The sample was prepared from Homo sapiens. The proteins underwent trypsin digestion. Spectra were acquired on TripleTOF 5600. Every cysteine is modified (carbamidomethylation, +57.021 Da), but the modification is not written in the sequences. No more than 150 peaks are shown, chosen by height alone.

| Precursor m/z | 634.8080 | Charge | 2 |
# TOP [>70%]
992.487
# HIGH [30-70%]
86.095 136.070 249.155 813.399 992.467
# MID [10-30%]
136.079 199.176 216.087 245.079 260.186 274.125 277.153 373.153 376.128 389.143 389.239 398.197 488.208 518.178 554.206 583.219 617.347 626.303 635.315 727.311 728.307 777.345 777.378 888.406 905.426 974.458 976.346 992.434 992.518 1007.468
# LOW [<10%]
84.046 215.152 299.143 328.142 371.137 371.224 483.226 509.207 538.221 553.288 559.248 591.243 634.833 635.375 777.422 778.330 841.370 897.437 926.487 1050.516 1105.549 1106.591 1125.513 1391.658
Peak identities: 86.095 (imm L/I); 277.153 (b2); 371.224 (y3-H2O); 376.128 (SQC internal); 389.239 (y3); 617.347 (y5); 626.303 (precursor-NH3++); 777.378 (y6); 888.406 (y7-NH3); 974.458 (y8-H2O); 992.467 (y8); 1105.549 (y9)
Candidates:
- YISQCIDEIK (99%)
PTMs: only the fixed ones
Formula: C55H89N13O19S
Calculated mass: 1267.6118 Da
Backbone bonds with an ion: 5 of 9
Observed mass: 1267.601 Da
Residues the ladder does not order: S3-Q4, I6-D7, E8-K10